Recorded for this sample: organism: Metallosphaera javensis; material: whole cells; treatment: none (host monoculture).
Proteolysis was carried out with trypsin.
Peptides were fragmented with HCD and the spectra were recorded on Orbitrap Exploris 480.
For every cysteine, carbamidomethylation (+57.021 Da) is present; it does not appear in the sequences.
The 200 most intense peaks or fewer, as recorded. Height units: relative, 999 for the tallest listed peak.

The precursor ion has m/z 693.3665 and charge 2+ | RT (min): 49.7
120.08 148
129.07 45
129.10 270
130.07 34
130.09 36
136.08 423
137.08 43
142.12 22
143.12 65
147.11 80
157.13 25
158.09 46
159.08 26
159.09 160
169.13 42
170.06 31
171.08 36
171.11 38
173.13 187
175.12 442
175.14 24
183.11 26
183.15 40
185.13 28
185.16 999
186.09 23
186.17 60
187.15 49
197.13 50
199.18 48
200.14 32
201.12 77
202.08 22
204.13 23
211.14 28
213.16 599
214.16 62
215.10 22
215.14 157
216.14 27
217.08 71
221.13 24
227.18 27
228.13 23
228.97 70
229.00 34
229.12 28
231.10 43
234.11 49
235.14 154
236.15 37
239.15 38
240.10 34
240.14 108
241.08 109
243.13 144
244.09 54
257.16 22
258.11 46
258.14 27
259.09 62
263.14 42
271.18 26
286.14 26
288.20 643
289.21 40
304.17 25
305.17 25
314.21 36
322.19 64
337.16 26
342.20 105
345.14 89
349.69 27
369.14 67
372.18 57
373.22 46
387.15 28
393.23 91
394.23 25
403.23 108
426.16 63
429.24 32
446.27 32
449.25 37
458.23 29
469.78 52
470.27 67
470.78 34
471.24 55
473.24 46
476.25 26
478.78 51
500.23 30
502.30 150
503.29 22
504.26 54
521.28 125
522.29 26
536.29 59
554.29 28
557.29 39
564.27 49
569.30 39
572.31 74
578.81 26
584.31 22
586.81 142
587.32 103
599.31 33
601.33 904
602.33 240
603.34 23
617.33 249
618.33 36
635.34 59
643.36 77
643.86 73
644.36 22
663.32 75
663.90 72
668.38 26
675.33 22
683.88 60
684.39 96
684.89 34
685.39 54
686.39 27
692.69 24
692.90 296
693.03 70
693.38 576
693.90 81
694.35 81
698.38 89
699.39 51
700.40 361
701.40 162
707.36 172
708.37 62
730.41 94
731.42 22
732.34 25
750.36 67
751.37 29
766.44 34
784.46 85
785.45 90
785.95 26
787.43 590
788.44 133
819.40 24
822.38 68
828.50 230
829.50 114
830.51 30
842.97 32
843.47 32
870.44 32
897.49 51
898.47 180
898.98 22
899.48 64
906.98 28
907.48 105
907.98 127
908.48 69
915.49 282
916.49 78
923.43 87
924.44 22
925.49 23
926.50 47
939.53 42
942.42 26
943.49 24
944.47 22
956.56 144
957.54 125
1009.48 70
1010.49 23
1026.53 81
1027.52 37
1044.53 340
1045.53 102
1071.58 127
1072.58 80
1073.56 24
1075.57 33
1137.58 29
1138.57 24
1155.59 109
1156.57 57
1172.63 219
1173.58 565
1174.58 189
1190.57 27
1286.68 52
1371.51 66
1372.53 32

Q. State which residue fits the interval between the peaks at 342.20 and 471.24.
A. Subtraction gives 129.04, which matches the residue mass of glutamate (E) (129.04).

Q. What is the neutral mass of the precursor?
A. 1384.718 Da, which is the difference m/z − 1.00728 multiplied by 2.

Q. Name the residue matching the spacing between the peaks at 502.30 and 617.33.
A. The two peaks differ by 115.03; this matches aspartate (D), residue mass 115.03.

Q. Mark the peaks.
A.
143.12	internal-GL-CO
158.09	y1-NH3
171.11	internal-GL
175.12	y1
185.16	a2
186.09	internal-QG
186.17	a2 M+1
201.12	internal-LD-CO
213.16	b2
214.16	b2 M+1
215.10	internal-DV
215.14	internal-LE-CO
229.12	internal-LD
231.10	internal-EE-CO
240.10	internal-EQ-H2O
241.08	internal-EE-H2O
243.13	internal-LE
258.11	internal-EQ
259.09	internal-EE
271.18	y2-NH3
286.14	internal-GLD
288.20	y2
289.21	y2 M+1
314.21	a3
342.20	b3
369.14	internal-EEQ-H2O
372.18	internal-LEE
387.15	internal-EEQ
403.23	y3
449.25	y8-H2O++
471.24	b4
500.23	internal-LEEQ
502.30	y4
617.33	y5
618.33	y5 M+1
730.41	y6
731.42	y6 M+1
787.43	y7
788.44	y7 M+1
898.47	y8-NH3
899.48	y8-NH3 M+1
915.49	y8
916.49	y8 M+1
1026.53	y9-H2O
1044.53	y9
1173.58	y10
1174.58	y10 M+1

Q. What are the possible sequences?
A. VLEEQGLDVDIR, high